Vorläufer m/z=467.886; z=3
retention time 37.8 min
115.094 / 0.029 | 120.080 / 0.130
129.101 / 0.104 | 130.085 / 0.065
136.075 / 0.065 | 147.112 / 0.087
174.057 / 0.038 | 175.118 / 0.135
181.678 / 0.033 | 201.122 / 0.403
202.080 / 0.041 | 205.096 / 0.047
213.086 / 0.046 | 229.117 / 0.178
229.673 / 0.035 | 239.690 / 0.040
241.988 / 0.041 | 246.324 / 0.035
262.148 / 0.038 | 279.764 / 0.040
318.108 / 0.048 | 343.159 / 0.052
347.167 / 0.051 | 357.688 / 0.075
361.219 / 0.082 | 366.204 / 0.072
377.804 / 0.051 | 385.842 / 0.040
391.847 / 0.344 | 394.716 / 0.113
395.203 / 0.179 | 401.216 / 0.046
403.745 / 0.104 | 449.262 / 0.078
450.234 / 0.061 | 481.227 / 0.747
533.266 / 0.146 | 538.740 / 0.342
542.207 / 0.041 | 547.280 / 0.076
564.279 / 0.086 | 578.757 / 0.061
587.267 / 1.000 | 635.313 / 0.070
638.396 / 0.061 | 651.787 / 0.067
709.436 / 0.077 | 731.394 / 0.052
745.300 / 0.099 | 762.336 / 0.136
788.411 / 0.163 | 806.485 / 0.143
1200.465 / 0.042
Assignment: VEPDGDMTRPER
Certainty: 0.99
Calculated monoisotopic mass: 1400.6354 Da
Intensity explained: 55%
Bonds covered: 7 of 11
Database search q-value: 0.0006
Order taken from the database: G5-D6, M7-R9, P10-E11
Labelled peaks: {"175.12": "y1 +R", "401.22": "y3 +PE", "395.20": "y6++ +MTR", "481.23": "y8++ +GD", "538.74": "y9++ +D", "587.27": "y10++ +P", "391.85": "y10+++", "651.79": "y11++ +E", "229.12": "b2 +VE", "578.76": "y10-NH3++", "201.12": "a2", "213.09": "internal PD"}

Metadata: The sample was prepared from Arabidopsis thaliana. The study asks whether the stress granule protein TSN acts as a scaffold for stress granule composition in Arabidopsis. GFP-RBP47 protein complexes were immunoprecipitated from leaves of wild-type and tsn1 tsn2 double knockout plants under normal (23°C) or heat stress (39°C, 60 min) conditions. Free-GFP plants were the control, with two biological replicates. Sample details: material: leaf; extract: anti-GFP immunoprecipitate, on-bead tryptic digest. Digest: trypsin. Tandem mass spectra were obtained on LTQ Orbitrap.